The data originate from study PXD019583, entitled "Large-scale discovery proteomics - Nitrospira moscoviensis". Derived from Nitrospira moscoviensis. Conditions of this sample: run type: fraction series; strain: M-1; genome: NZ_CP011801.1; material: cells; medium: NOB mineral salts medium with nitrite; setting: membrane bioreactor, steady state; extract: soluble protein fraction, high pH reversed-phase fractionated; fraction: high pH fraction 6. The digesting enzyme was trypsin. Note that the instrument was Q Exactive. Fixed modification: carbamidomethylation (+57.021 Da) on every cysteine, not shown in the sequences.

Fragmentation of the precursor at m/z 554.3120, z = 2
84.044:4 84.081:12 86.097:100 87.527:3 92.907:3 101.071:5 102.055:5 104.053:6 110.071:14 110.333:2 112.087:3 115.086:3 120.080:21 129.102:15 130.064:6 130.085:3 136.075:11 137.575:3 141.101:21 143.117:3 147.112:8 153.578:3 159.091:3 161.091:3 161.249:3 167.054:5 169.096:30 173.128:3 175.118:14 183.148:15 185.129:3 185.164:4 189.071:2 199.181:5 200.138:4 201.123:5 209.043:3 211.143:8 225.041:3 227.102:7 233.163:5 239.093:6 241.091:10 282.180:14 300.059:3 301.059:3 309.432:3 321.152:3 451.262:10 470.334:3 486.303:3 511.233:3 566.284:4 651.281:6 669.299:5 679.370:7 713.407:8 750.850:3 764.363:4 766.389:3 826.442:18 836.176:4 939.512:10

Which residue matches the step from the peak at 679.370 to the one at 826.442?
A gap of 147.072 fits phenylalanine (F), residue mass 147.068.

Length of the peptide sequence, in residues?
It has 9 residues.

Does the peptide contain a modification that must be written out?
None.

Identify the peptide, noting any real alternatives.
{"APLFLDLYR": 0.99}

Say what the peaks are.
y1 175.12, y3 451.26, y4 566.28, y5 679.37, y6 826.44, y7 939.51, b2 169.10, b3 282.18, y2-17 321.15, a2 141.10, internal-PL-28 183.15, internal-PL 211.14, imm. L/I 86.10, imm. R-17 112.09, imm. F 120.08, imm. Y 136.08

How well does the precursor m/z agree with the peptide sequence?
The theoretical value, m/z 554.3135, yields a relative error of -2.7 ppm.

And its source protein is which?
Putative 2-oxoglutarate-Fe(II) oxygenase superfamily (NITMOv2_0492, A0A0K2G7K3), residues 85 to 93.

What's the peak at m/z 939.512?
m/z 939.512 is assigned as y7, that is, the last 7 residues (LFLDLYR), charge 1+.